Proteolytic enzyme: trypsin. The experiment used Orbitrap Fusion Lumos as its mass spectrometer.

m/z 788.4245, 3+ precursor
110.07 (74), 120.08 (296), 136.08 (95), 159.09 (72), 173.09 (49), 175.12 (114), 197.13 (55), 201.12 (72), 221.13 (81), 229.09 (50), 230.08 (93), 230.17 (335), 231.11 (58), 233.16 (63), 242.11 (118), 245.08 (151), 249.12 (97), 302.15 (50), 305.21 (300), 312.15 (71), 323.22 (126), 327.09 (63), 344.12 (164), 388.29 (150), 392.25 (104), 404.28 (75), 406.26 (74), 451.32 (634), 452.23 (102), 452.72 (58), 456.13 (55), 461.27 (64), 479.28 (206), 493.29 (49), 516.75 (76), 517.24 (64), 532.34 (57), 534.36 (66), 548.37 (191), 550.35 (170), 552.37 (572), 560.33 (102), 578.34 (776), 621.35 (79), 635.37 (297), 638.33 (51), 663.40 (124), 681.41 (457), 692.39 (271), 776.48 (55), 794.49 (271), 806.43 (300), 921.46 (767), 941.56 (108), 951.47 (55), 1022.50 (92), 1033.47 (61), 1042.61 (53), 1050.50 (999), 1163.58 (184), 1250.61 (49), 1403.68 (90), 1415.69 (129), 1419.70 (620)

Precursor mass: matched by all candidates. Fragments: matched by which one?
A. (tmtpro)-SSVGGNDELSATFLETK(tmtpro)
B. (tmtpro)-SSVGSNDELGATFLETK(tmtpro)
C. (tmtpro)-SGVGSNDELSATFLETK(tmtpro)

(tmtpro)-SSVGGNDELSATFLETK(tmtpro) (A). Tally of matched b and y ions: 16 for A, 12 for B and 13 for C.

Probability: 99%
Annotated peaks:
Imm-F 120.08
int AT 173.09
int LS 201.12
int TF-CO 221.13
int GGN 229.09
int ND 230.08
int TF-H2O 231.11
int DE 245.08
int TF 249.12
whole tag 305.21
int GGND 344.12
b1 392.25
y1 451.32
b2-H2O 461.27
b2 479.28
y2-H2O 534.36
a3 550.35
y2 552.37
b3-H2O 560.33
b3 578.34
b4 635.37
y3-H2O 663.40
y3 681.41
b5 692.39
y4-H2O 776.48
y4 794.49
b6 806.43
b7 921.46
y5 941.56
a8 1022.50
b8-NH3 1033.47
y6 1042.61
b8 1050.50
b9 1163.58
b10 1250.61